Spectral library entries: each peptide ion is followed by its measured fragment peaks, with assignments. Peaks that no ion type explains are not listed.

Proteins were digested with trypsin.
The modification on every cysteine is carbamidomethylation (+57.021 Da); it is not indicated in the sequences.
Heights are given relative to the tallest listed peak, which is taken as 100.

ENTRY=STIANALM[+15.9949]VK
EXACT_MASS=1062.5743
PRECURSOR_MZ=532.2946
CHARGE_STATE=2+
104.053,8% M immonium
129.102,48% y1-18
130.086,32% y1-17
147.113,51% y1
161.092,30% a2
171.076,24% b2-18
189.086,57% b2
257.124,8% ANA internal
284.160,71% b3-18
299.171,7% IAN internal
302.170,7% b3
329.217,21% y3-64
370.208,9% IANA internal
393.216,25% y3
442.302,9% y4-64
446.207,6% NALM[+15.9949] internal
506.299,19% y4
513.338,16% y5-64
577.336,23% y5
627.381,34% y6-64
691.380,54% y6
698.418,74% y7-64
762.417,100% y7
811.501,23% y8-64
875.499,25% y8
Conf.: 99%

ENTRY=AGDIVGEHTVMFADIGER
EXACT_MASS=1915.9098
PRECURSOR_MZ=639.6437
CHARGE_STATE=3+
101.071,12% a2
110.071,24% H immonium
120.081,80% F immonium
129.066,24% b2
175.119,36% y1
201.123,44% TV internal
229.118,16% DI internal
239.113,13% HT internal
244.092,100% b3
324.129,16% GEH internal
329.181,53% a4
357.176,25% b4
361.181,27% y3
423.197,11% VGEH internal
425.177,11% GEHT internal
474.266,87% y4
589.292,39% y5
629.304,21% b12^2+
660.330,45% y6
722.336,17% b14^2+
731.340,19% y13^2+
771.869,18% y14-18^2+
780.875,34% y14^2+
807.397,62% y7
938.438,84% y8
961.473,10% b10-18
979.487,15% b10
1037.505,40% y9
1110.519,12% b11
1138.551,49% y10
Conf.: 99%

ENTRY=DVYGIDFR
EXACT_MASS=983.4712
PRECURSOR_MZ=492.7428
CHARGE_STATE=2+
120.081,6% F immonium
136.075,57% Y immonium
158.092,3% y1-17
175.119,16% y1
187.107,100% a2
193.096,3% YG-28 internal
215.102,15% b2
221.091,4% YG internal
235.108,2% DF-28 internal
263.102,3% DF internal
286.139,1% GID internal
305.160,5% y2-17
322.186,72% y2
350.170,3% a3
385.695,1% y6^2+
420.187,3% y3-17
437.214,10% y3
550.298,7% y4
607.318,46% y5
753.353,3% y6-17
770.381,56% y6
Conf.: 99%

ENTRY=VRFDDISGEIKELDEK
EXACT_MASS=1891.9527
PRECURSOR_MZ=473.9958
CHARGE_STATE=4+
102.055,10% E immonium
120.081,40% b2-17^2+
129.102,37% y1-18
130.086,13% y1-17
147.113,20% y1
239.150,9% b2-17
256.177,5% b2
258.144,26% y2-18
274.103,13% SGE internal
276.155,21% y2
486.255,6% y4-18
518.273,10% b4
530.780,9% y9^2+
574.294,22% y10^2+
615.293,7% b5-18
633.298,100% b5
746.379,7% b6
761.403,11% y6
874.493,7% y7
Conf.: 99%

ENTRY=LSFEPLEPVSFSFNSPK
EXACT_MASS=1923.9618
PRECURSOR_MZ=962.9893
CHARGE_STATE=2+
120.081,38% F immonium
129.102,13% y1-18
147.113,8% y1
169.133,5% PV-28 internal
173.128,5% a2
183.113,4% b2-18
183.149,17% PL-28 internal
197.128,5% PV internal
201.123,14% b2
207.112,8% SF-28 internal
211.144,22% PL internal
215.139,6% LE-28 internal
235.107,10% SF internal
243.133,12% LE internal
244.165,8% y2
249.123,7% FE-28 internal
277.118,17% FE internal
330.181,31% b3-18
340.186,39% EPL internal
348.191,6% b3
364.149,12% SFE internal
374.170,5% FEP internal
445.240,5% y4
449.238,7% a4
477.233,9% b4
555.284,5% y10^2+
574.287,5% b5
679.338,11% y6
724.873,10% y13^2+
725.377,12% y13^2+ 13C
816.406,5% b7
826.405,8% y7
913.439,16% y8
1091.548,5% y10-18
1092.537,5% y10-17
1109.561,100% y10
1220.593,5% y11-18
1238.604,20% y11
1351.688,7% y12
1448.739,51% y13
Conf.: 99%